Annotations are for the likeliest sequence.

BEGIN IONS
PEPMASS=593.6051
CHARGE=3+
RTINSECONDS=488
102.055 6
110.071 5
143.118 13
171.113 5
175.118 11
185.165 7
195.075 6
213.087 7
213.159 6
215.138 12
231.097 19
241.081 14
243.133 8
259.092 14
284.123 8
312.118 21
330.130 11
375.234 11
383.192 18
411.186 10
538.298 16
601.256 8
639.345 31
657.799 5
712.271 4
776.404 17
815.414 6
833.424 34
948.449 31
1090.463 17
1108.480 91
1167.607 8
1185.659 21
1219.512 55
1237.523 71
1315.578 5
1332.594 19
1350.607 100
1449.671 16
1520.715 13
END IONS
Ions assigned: 175.12 -> y1, 375.23 -> y3, 538.30 -> y4, 639.35 -> y5, 776.40 -> y6, 833.42 -> y7, 948.45 -> y8, 1108.48 -> y9, 1237.52 -> y10, 1350.61 -> y11, 1449.67 -> y12, 1520.72 -> y13, 259.09 -> b2, 330.13 -> b3, 815.41 -> y7-H2O, 1090.46 -> y9-H2O, 1219.51 -> y10-H2O, 1332.59 -> y11-H2O, 241.08 -> b2-H2O, 312.12 -> b3-H2O, 411.19 -> b4-H2O, 102.06 -> a1, 231.10 -> a2, 143.12 -> AV-CO internal, 171.11 -> AV internal, 185.17 -> VL-CO internal, 213.16 -> VL internal, 215.14 -> LE-CO internal, 243.13 -> LE internal, 110.07 -> imm. H
Putative IDs:
* EEAVLEC(cam)DGHTYSLR, 99%
Formula: C74H115N21O28S; Calculated mass: 1777.7941 Da; Cleavages seen: 12 of 14; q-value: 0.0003; Observed mass: 1777.793 Da; Residues whose order the peaks leave open: S13-L14

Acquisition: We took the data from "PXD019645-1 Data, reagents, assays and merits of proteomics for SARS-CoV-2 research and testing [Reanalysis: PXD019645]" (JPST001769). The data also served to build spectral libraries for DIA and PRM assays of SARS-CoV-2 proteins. The enzyme used for digestion was trypsin. Measurements were performed with Orbitrap Fusion Lumos as the instrument.